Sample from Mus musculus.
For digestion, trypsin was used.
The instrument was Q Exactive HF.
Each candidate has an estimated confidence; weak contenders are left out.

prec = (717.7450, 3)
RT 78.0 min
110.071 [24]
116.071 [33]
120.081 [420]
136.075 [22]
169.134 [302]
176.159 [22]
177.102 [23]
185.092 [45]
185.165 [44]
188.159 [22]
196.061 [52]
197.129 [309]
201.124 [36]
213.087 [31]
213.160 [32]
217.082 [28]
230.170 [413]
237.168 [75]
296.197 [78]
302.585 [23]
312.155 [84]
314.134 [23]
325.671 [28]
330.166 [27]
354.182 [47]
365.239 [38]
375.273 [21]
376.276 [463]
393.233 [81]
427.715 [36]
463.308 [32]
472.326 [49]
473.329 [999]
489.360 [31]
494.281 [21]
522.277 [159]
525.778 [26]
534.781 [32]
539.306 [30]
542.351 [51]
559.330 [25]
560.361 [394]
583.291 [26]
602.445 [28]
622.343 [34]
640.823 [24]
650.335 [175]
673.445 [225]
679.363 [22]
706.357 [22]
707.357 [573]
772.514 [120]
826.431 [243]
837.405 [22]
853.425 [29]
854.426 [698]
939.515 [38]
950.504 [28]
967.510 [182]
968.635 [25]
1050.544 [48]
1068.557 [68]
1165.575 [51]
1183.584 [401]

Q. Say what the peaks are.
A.
376.276,y1 +K(+229.16)
473.329,y2 +P
237.168,y2++
560.361,y3 +S
673.445,y4 +L
772.514,y5 +V
968.635,y7 +PV
393.233,b1 +(+229.16)-Y
522.277,b2 +E
650.335,b3 +Q
707.357,b4 +G
854.426,b5 +F
967.510,b6 +I
1068.557,b7 +T
1183.584,b8 +D
542.351,y3-H2O
837.405,b5-NH3
1050.544,b7-H2O
1165.575,b8-H2O
365.239,a1
494.281,a2
622.343,a3
679.363,a4
826.431,a5
939.515,a6
169.134,internal PV-CO
185.092,internal SP
185.165,internal VL-CO
197.129,internal PV
201.124,internal LS
213.087,internal DP
213.160,internal VL
217.082,internal TD
296.197,internal PVV
312.155,internal DPV
314.134,internal TDP
330.166,internal ITD
120.081,imm. F
136.075,imm. Y
230.170,intact tag

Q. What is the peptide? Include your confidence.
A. (+229.16)-YEQGFITDPVVLSPK(+229.16) (high, 99%)

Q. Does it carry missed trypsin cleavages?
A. No missed cleavages.

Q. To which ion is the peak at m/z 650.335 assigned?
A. m/z 650.335 is identified as b3, representing the first 3 residues (YEQ), charge 1+.

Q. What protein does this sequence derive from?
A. Inosine-5'-monophosphate dehydrogenase 2 (Impdh2, P24547), residues 110 to 124.